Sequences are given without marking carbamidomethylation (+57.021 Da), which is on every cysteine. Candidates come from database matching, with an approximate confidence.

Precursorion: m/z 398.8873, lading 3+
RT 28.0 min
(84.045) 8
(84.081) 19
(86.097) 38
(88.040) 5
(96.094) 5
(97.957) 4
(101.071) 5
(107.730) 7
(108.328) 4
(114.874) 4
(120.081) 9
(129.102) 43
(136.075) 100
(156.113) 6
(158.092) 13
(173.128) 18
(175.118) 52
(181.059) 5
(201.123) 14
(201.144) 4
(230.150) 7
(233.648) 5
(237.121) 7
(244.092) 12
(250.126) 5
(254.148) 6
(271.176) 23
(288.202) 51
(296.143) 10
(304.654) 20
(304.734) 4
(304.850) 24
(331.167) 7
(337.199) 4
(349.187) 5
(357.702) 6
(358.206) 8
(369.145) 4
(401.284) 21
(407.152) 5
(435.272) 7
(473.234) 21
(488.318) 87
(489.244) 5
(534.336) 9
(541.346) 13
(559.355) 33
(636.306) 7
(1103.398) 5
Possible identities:
#1 TKQDYASILR, probability 98%
PTMs: none
Molecular formula: C52H87N15O17
Calculated mass: 1193.6404 Da
Explained intensity: 72%
Bonds covered: 8 of 9
Taxon: Aspergillus brasiliensis
Observed mass: 1193.640 Da
Ion assignments: Imm-Q-NH3 at 84.045 | Imm-K-NH3 at 84.081 | Imm-L/I at 86.097 | Imm-D at 88.040 | Imm-Q at 101.071 | Imm-Y at 136.075 | y1-NH3 at 158.092 | int. SI-CO at 173.128 | y1 at 175.118 | int. SI at 201.123 | y3^2 at 201.144 | b2 at 230.150 | b4^2 at 237.121 | int. QD at 244.092 | y2-NH3 at 271.176 | y2 at 288.202 | b3 at 358.206 | y3 at 401.284 | int. QDY at 407.152 | b4 at 473.234 | y4 at 488.318 | y5-H2O at 541.346 | y5 at 559.355

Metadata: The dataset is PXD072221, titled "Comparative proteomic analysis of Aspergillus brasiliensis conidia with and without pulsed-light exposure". Organism of origin: Aspergillus brasiliensis CBS 101740. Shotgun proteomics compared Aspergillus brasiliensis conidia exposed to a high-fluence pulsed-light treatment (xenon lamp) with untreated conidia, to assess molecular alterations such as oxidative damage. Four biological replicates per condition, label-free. Recorded for this sample: strain: CBS 101740; material: conidia; treatment: untreated control; dose: 0 J/cm2. Proteolytic enzyme: trypsin. Analysis was carried out on Q Exactive HF.